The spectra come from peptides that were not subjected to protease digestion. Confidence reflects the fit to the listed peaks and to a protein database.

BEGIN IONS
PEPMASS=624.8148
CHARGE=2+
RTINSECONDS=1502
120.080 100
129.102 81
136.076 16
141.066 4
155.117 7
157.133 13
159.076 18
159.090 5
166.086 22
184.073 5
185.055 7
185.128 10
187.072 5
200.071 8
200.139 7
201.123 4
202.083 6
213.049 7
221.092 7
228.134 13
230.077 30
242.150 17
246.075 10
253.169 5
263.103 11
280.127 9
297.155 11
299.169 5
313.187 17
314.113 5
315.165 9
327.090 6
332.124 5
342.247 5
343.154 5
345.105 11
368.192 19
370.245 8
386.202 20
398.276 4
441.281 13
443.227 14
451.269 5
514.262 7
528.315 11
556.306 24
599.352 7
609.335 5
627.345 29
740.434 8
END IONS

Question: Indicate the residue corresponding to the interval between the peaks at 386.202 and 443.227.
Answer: Subtraction gives 57.025, which matches the residue mass of glycine (G) (57.021).

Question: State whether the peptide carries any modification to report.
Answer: No, none to report.

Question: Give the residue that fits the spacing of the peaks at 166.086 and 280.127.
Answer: It works out to 114.041, which fits asparagine (N) (residue mass 114.043).

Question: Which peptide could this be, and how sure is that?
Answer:
#1 DAKAGIALNDNF, confident

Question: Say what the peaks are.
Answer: immonium F (120.080), internal-IA-CO (157.133), a2 (159.076), y1 (166.086), internal-IA (185.128), b2 (187.072), internal-AK (200.139), internal-ND-CO (202.083), internal-LN (228.134), internal-ND (230.077), internal-AGI (242.150), y2-NH3 (263.103), y2 (280.127), b3-H2O (297.155), internal-ALN (299.169), internal-AGIA (313.187), b3 (315.165), b4-H2O (368.192), internal-KAGI (370.245), b4 (386.202), b5 (443.227), a6 (528.315), b6 (556.306), a7 (599.352), b7-H2O (609.335), b7 (627.345), b8 (740.434)

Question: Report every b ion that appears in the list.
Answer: b2, b3, b4, b5, b6, b7 and b8.

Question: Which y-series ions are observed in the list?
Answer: y1 and y2.

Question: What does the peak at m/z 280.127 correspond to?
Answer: Ion y2 is the peak at m/z 280.127: the last 2 residues (NF), charge 1+.

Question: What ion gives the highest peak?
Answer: The ion immonium F gives the peak at m/z 120.080; it corresponds to the immonium ion of phenylalanine.